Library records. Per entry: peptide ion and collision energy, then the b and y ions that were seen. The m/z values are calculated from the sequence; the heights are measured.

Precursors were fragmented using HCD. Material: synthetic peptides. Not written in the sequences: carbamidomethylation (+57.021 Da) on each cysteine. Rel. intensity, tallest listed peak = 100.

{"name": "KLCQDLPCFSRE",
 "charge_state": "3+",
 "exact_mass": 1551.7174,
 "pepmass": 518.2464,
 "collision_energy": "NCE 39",
 "mz": [148.060,242.186,265.641,269.635,304.162,323.155,349.650,391.194,398.176,402.217,530.276,538.262,645.302,698.293,758.387,795.345],
 "ab": [10.00,9.00,2.00,1.00,6.00,5.00,2.00,32.01,47.00,16.00,9.00,79.00,96.00,96.00,17.00,100.00],
 "ion": ["y1","b2","b4^2","y4^2","y2","b5^2","y5^2","y3","y6^2","b3","b4","y4","b5","y5","b6","y6"]}

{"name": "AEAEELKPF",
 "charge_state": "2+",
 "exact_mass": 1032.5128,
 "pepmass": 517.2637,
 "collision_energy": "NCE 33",
 "mz": [166.086,201.087,263.139,272.124,391.234,401.167,504.318,530.209,633.361,643.293,762.403,833.440,962.483],
 "ab": [5.00,100.00,54.98,13.00,21.00,4.00,10.00,3.00,15.00,1.00,10.00,18.99,1.00],
 "ion": ["y1","b2","y2","b3","y3","b4","y4","b5","y5","b6","y6","y7","y8"]}

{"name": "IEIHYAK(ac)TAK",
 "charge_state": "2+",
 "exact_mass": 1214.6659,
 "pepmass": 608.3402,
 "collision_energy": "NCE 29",
 "mz": [147.113,218.150,243.134,319.198,430.735,487.277,493.277,551.798,560.340,656.340,723.404,860.462,897.483,973.547,998.531],
 "ab": [22.00,15.00,71.00,14.00,100.00,98.00,27.00,34.01,34.01,7.00,95.02,77.98,8.00,35.01,6.00],
 "ion": ["y1","y2","b2","y3","y7^2","y8^2","b4","y9^2","y5","b5","y6","y7","b7","y8","b8"]}

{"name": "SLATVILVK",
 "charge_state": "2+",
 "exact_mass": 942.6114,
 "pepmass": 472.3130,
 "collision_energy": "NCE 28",
 "mz": [147.113,201.123,246.181,272.160,359.265,373.208,472.277,472.349,571.418,672.465,743.503],
 "ab": [4.00,39.99,4.00,7.00,7.00,1.00,3.00,8.00,9.00,26.00,100.00],
 "ion": ["y1","b2","y2","b3","y3","b4","b5","y4","y5","y6","y7"]}

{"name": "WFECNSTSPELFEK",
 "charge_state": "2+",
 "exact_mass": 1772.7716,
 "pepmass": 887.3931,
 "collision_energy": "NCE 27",
 "mz": [147.113,276.155,334.155,423.224,463.198,536.308,656.298,762.403,849.435,950.483,1037.515,1151.558,1311.589,1440.631,1587.700],
 "ab": [29.00,34.01,41.99,52.00,25.00,27.00,10.00,100.00,52.98,31.01,46.00,52.98,52.98,58.01,18.01],
 "ion": ["y1","y2","b2","y3","b3","y4","y11^2","y6","y7","y8","y9","y10","y11","y12","y13"]}

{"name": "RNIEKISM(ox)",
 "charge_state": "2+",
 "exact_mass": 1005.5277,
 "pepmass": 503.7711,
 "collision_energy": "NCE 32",
 "mz": [166.053,253.085,271.151,321.190,366.169,377.732,384.235,421.248,494.264,513.278,623.307,641.373,754.457,841.489,850.434],
 "ab": [47.00,100.00,2.00,4.00,9.00,28.00,8.00,29.00,16.00,32.01,2.00,64.99,66.99,18.99,2.00],
 "ion": ["y1","y2","b2","b5^2","y3","b6^2","b3","b7^2","y4","b4","y5","b5","b6","b7","y7"]}

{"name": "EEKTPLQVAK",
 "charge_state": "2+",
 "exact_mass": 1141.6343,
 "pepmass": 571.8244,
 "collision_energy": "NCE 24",
 "mz": [147.113,218.150,259.092,317.218,387.187,442.782,445.277,463.253,488.235,507.303,558.361,655.414,756.461,826.430,884.556,925.499,996.536],
 "ab": [13.00,18.01,9.00,9.00,9.00,35.01,6.00,2.00,18.01,25.00,2.00,100.00,48.00,1.00,15.00,4.00,6.00],
 "ion": ["y1","y2","b2","y3","b3","y8^2","y4","b8^2","b4","y9^2","y5","y6","y7","b7","y8","b8","b9"]}

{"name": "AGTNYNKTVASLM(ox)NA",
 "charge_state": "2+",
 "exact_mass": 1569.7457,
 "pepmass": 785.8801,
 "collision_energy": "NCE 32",
 "mz": [129.066,204.098,230.114,344.156,351.133,464.217,507.220,621.263,622.286,749.358,850.405,949.474,950.498,1020.511,1107.543,1220.627],
 "ab": [10.00,42.99,15.00,18.99,100.00,22.00,25.00,24.00,16.00,24.00,39.99,39.99,23.00,47.00,34.01,27.00],
 "ion": ["b2","y2","b3","b4","y3","y4","b5","b6","y6","b7","b8","b9","y9","b10","b11","b12"]}

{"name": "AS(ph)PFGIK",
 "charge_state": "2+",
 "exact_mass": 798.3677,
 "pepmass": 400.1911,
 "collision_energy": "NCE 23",
 "mz": [147.113,239.043,260.197,281.173,317.218,464.287,561.340,728.338],
 "ab": [15.00,49.00,2.00,15.00,16.00,23.00,100.00,12.00],
 "ion": ["y1","b2","y2","y5^2","y3","y4","y5","y6"]}